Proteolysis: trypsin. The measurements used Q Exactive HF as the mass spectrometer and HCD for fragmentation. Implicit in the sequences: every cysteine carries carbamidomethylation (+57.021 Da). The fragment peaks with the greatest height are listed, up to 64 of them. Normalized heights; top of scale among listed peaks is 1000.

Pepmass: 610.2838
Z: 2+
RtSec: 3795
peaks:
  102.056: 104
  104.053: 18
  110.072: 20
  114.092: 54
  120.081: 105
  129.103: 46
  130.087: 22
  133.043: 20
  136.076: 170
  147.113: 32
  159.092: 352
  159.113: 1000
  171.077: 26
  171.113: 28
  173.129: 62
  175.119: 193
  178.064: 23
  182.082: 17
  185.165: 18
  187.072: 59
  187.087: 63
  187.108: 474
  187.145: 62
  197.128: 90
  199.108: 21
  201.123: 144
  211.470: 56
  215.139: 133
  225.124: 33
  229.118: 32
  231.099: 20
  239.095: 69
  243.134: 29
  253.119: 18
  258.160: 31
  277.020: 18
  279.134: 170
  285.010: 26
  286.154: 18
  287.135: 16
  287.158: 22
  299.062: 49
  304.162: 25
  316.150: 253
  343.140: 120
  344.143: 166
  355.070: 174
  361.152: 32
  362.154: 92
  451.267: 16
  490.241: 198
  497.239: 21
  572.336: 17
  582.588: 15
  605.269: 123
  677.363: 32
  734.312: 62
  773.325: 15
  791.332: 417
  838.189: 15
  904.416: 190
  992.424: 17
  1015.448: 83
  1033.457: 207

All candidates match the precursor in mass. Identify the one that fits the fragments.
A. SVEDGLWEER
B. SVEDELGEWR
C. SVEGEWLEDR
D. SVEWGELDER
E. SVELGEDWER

E fits best.

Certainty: near certain
Assigned peaks: immonium E = 102.056; immonium W = 159.092; a2 = 159.113; internal LG = 171.113; y1 = 175.119; internal GE = 187.072; b2 = 187.108; internal VE-CO = 201.123; internal EL-CO = 215.139; internal EL-H2O = 225.124; internal VE = 229.118; internal EL = 243.134; y2-H2O = 286.154; y2-NH3 = 287.135; y2 = 304.162; b3 = 316.150; y3 = 490.241; y4 = 605.269; y5 = 734.312; y6-H2O = 773.325; y6 = 791.332; y7 = 904.416; y8-H2O = 1015.448; y8 = 1033.457